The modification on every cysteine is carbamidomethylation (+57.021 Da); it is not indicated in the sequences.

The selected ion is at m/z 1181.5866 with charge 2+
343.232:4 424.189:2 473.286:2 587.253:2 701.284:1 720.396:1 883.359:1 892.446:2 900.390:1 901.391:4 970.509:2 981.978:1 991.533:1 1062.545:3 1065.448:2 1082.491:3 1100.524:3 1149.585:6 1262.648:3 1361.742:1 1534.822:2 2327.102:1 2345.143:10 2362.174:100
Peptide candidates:
  FFEYNQATVLSAVDGFTEPVK - very strong
Mods: none
Calculated mass: 2361.1529 Da
Precursor error: +2.4 ppm
Share of listed intensity explained: 84%
Taxon: Flavobacterium johnsoniae
Peak identities:
mz,ion
343.232,y3
424.189,b3
587.253,b4
701.284,b5
720.396,y6
883.359,b7-NH3
892.446,y8
900.390,b7
1062.545,y10
1082.491,b9-H2O
1100.524,b9
1149.585,y11
1262.648,y12
1361.742,y13
2362.174,prec

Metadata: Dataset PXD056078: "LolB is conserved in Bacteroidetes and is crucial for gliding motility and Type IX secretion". The sample analysed here came from Flavobacterium johnsoniae. Membranes pelleted by ultracentrifugation, inner membrane solubilized with N-lauroylsarcosine; FASP trypsin digestion; nanoElute2 60 min gradient, C18 25 cm column; timsTOF Pro PASEF; PEAKS label-free quantification. Protease: trypsin. Data acquired on timsTOF Pro.